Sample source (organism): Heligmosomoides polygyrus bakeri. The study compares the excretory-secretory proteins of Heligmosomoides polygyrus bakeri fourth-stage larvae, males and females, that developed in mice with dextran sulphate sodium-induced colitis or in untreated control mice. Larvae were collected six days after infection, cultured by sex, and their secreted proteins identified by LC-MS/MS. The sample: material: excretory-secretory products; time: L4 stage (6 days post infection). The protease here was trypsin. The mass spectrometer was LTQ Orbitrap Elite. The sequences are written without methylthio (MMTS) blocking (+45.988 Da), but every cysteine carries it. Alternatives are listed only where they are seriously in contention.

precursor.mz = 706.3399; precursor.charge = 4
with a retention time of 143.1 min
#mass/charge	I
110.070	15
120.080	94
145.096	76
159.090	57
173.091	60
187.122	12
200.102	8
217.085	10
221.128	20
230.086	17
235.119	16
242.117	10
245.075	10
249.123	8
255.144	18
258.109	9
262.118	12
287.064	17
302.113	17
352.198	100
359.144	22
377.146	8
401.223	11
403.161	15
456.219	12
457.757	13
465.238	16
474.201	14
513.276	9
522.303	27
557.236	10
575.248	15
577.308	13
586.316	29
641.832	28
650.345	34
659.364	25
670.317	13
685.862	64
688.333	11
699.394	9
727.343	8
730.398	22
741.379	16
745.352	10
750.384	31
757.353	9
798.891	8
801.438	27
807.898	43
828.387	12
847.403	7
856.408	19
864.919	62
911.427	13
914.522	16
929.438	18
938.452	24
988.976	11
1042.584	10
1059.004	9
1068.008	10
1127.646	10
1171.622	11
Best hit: TAWDTLGTTFNDEAQQ[Deamidated]QLAAHGLPHV
Match probability: 90%
Other candidates: TAWDTLGTTFNDEAQQQ[Deamidated]LAAHGLPHV - 10%
Mods: deamidation on Q16
Matched intensity: 86%
Bonds covered: 21 of 25
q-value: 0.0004
Peak labels for the leading candidate: 255.144 [y_2], 352.198 [y_3], 522.303 [y_5], 659.364 [y_6], 730.398 [y_7], 801.438 [y_8], 401.223 [y_8^2], 914.522 [y_9], 1042.584 [y_10], 1171.622 [y_11], 586.316 [y_11^2], 650.345 [y_12^2], 685.862 [y_13^2], 750.384 [y_14^2], 807.898 [y_15^2], 864.919 [y_16^2], 938.452 [y_17^2], 988.976 [y_18^2], 1068.008 [y_20^2], 173.091 [b_2], 474.201 [b_4], 575.248 [b_5], 688.333 [b_6], 745.352 [b_7], 513.276 [y_10-NH3^2], 641.832 [y_12-NH3^2], 741.379 [y_14-H2O^2], 798.891 [y_15-H2O^2], 856.408 [y_16-NH3^2], 1059.004 [y_20-H2O^2], 557.236 [b_5-H2O], 670.317 [b_6-H2O], 727.343 [b_7-H2O], 828.387 [b_8-H2O], 929.438 [b_9-H2O], 145.096 [a_2], 200.102 [int(AQ)], 221.128 [int(TF-CO)], 235.119 [int(PH)], 245.075 [int(DE)], 249.123 [int(TF)], 258.109 [int(QQ[Deamidated])], 262.118 [int(FN)], 302.113 [int(WD)], 377.146 [int(FND)], 403.161 [int(WDT)], 110.070 [immonium H], 120.080 [immonium F], 159.090 [immonium W]